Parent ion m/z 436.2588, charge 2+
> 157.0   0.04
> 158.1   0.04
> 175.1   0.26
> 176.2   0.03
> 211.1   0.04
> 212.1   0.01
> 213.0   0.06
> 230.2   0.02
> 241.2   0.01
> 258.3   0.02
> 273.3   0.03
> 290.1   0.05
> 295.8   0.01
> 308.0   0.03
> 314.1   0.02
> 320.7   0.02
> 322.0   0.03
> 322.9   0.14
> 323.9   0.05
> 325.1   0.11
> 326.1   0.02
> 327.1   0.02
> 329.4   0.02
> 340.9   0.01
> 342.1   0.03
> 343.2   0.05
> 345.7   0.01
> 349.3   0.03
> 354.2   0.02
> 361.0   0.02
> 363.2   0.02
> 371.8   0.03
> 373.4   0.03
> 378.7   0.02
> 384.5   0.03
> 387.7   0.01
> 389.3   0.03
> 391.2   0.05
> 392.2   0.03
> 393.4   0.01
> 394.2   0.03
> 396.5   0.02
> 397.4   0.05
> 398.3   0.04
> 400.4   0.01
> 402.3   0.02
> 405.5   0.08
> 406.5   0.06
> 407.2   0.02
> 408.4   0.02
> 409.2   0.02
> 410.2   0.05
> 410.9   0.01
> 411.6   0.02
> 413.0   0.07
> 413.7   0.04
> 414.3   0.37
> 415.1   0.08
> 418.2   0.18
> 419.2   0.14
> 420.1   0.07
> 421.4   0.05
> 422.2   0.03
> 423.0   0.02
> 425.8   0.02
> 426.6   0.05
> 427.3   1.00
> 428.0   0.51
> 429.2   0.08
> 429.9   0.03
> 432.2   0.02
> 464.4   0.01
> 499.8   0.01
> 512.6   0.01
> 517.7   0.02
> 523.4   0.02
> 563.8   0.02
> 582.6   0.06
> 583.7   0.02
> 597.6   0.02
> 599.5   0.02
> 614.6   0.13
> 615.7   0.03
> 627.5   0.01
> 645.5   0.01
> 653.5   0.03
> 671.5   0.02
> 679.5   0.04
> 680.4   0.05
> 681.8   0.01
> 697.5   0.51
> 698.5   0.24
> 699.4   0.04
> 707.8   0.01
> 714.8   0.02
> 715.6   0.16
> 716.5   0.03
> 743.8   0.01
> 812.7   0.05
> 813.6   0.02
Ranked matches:
  RTPVKDR	99%
Formula: C36H66N14O11
Precursor error: -0.6 ppm
Matched intensity: 43%
Bonds covered: 5 of 6
Protein: Leucine-rich repeat flightless-interacting protein 2 (Lrrfip2, Q91WK0)
Position in protein: 10-16
Organism: Mus musculus
Observed mass: 870.503 Da
Peak assignments: 427.3 (prec-H2O++), 697.5 (b6+), 175.1 (y1+), 698.5 (b6+ iso1), 418.2 (y3+), 715.6 (y6+), 614.6 (y5+), 582.6 (b5+), 680.4 (b6-NH3+), 679.5 (b6-H2O+), 615.7 (y5+ iso1), 716.5 (y6+ iso1), 258.3 (b2+), 583.7 (b5+ iso1)

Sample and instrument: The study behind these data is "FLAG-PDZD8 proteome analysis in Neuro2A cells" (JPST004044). Sample: Mus musculus. Digestion protease: trypsin. Spectra were acquired on LTQ Orbitrap. Low-resolution MS/MS; allow 0.5 m/z on fragment masses.